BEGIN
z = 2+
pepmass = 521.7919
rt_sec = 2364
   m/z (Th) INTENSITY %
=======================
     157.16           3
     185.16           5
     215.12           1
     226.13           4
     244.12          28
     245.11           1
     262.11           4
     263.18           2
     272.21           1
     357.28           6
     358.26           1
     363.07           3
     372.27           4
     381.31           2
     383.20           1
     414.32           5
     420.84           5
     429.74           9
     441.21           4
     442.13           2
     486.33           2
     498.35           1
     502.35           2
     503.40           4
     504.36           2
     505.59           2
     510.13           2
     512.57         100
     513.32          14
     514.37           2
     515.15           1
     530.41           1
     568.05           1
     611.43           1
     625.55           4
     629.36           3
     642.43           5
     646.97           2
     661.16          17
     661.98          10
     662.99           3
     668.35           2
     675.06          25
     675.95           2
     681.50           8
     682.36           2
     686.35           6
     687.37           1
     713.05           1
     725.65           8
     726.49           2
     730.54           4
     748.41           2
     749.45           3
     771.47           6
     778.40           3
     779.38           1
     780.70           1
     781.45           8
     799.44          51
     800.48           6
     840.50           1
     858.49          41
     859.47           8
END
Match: ALSEEVGIPK - 99%
Calculated mass: 1041.5706 Da
Precursor error: -1.3 ppm
Share of listed intensity explained: 63%
Bonds covered: 6 of 9
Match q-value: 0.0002
Species: Clostridioides difficile
Residues the ladder does not order: S3-E4, E5-V6, P9-K10
Marked peaks:
- a2, 157.16
- b2, 185.16
- y2-18, 226.13
- y2 or a3, 244.12
- y3, 357.28
- y3 isotope, 358.26
- y4, 414.32
- y8^2, 429.74
- y9^2, 486.33
- precursor-18^2, 512.57
- b6, 629.36
- y6, 642.43
- b7, 686.35
- b7 isotope, 687.37
- b8-18, 781.45
- b8, 799.44
- b8 isotope, 800.48
- y8, 858.49
- y8 isotope, 859.47

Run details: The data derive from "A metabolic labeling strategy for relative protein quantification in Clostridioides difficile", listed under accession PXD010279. Organism of origin: Clostridioides difficile 630. For digestion, trypsin was used. The mass spectrometer used was LTQ Orbitrap Velos, with CID as the fragmentation method. Fragment masses are of low resolution, good to about 0.5 m/z.